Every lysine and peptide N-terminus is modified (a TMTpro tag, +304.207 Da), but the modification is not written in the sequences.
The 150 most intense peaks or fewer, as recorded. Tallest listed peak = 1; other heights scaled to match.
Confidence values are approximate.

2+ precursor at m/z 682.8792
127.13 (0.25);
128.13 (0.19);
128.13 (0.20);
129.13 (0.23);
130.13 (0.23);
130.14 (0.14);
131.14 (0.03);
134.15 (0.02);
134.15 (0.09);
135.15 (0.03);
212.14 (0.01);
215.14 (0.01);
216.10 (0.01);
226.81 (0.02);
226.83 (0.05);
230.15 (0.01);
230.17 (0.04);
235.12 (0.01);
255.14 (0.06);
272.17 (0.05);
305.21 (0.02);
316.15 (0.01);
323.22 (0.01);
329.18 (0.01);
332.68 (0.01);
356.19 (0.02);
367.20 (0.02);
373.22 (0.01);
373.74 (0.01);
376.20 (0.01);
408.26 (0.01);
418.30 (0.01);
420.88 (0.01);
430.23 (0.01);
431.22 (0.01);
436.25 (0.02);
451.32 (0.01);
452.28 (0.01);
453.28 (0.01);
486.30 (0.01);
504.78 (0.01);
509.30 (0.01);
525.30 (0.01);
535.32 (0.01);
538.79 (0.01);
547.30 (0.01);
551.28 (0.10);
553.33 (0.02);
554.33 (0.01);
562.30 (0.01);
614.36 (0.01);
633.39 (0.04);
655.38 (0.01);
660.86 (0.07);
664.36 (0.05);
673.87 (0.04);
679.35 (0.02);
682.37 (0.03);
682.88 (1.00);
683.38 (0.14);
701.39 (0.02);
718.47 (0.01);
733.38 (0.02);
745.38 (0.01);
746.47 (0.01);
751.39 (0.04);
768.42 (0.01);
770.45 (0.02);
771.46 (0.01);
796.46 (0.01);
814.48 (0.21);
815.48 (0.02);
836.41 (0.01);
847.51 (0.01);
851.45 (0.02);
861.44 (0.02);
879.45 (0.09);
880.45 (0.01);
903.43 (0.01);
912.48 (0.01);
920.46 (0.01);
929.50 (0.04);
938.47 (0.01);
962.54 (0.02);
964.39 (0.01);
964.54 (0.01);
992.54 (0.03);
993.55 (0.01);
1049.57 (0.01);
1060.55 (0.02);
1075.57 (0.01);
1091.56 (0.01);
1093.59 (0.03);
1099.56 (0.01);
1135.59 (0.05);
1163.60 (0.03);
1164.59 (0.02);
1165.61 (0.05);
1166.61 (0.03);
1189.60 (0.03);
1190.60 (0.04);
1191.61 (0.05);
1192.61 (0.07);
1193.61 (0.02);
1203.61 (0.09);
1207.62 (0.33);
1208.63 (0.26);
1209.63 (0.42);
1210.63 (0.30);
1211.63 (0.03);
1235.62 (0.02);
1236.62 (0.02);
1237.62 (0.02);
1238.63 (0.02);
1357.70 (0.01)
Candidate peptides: {"MDLSQLTPR": "99%"}
Chemical formula: C52[13C]7H102N14[15N]2O18S
Calculated monoisotopic mass: 1363.7454 Da
Mass error: -1.2 ppm
Bonds covered: 7 of 8
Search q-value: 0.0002
Peak assignments: 272.17 = y2 | 373.22 = y3 | 486.30 = y4 | 614.36 = y5 | 701.39 = y6 | 814.48 = y7 | 929.50 = y8 | 436.25 = b1 | 551.28 = b2 | 664.36 = b3 | 751.39 = b4 | 879.45 = b5 | 992.54 = b6 | 1093.59 = b7 | 255.14 = y2-NH3 | 356.19 = y3-NH3 | 796.46 = y7-H2O | 912.48 = y8-NH3 | 733.38 = b4-H2O | 861.44 = b5-H2O | 1075.57 = b7-H2O | 408.26 = a1 | 964.54 = a6 | 673.87 = p-H2O^2 | 682.88 = p^2 | 316.15 = DLS internal | 329.18 = LSQ internal | 430.23 = SQLT internal | 305.21 = whole tag | 127.13 = reporter ion | 128.13 = reporter ion | 128.13 = reporter ion | 129.13 = reporter ion | 130.13 = reporter ion | 130.14 = reporter ion | 131.14 = reporter ion | 134.15 = reporter ion | 134.15 = reporter ion | 135.15 = reporter ion | 683.38 = p^2+i | 815.48 = y7+i | 880.45 = b5+i | 993.55 = b6+i

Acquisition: The protein sample was treated with trypsin for digestion. Instrument of acquisition: Orbitrap Fusion Lumos.